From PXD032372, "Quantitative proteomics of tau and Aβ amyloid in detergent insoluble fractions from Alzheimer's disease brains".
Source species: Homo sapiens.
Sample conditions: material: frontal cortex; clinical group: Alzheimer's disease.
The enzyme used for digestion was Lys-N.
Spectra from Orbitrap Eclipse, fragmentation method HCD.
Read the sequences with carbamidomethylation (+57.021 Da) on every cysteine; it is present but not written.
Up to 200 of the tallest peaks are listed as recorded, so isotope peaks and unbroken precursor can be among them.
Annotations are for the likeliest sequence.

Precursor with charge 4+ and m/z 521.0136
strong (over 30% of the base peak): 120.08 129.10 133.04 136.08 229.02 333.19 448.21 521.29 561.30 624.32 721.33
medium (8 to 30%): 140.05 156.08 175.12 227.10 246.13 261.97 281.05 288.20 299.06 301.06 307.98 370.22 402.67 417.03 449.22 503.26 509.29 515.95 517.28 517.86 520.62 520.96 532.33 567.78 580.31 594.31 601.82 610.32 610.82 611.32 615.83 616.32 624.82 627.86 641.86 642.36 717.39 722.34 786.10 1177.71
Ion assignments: y1 +R = 175.12, y3 +GT = 333.19, y4 +D = 448.21, y5 +L = 561.30, y6 +C = 721.33, b8^2 = 503.26, b9^2 +E = 567.78, b10^2 +L = 624.32, Imm-C(cam) = 133.04, Imm-Y = 136.08, b10^2+i = 624.82
Shortlist:
- KNLNEKDYELLCLDGTR | confident, 99%
PTMs: only the fixed ones | Formula: C88H145N25O31S | Bond coverage: 8 of 16 | Measured neutral mass: 2080.025 Da | Residues whose order the peaks leave open: K1-Y8, G15-T16